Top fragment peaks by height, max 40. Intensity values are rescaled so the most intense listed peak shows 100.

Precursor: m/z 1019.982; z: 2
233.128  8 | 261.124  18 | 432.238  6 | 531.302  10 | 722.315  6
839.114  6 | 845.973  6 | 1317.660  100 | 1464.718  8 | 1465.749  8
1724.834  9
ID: AQDPYFPFEQAVDVWAR - highly likely
Mods: none
Intensity explained: 89%
From protein: Peptidase M3A/M3B catalytic domain-containing protein (CHLRE_01g023350v5, A0A2K3E673)
Taxon: Chlamydomonas reinhardtii
Precursor neutral mass: 2037.949 Da
Order taken from the database: A1-D3, P4-Y5, P7-D13, W15-R17
Fragment annotation:
233.128  8 = internal PY-CO | 261.124  18 = internal PY | 432.238  6 = y3 | 531.302  10 = y4 | 722.315  6 = b6
839.114  6 = unassigned | 845.973  6 = unassigned | 1317.660  100 = y11 | 1464.718  8 = y12 | 1465.749  8 = unassigned
1724.834  9 = y14

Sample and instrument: The specimen is from Chlamydomonas reinhardtii. Sample details: material: soluble secretome of mating gametes; extract: SDS-PAGE gel slice, tryptic digest. Proteins were proteolysed with trypsin. The data come from Orbitrap Fusion.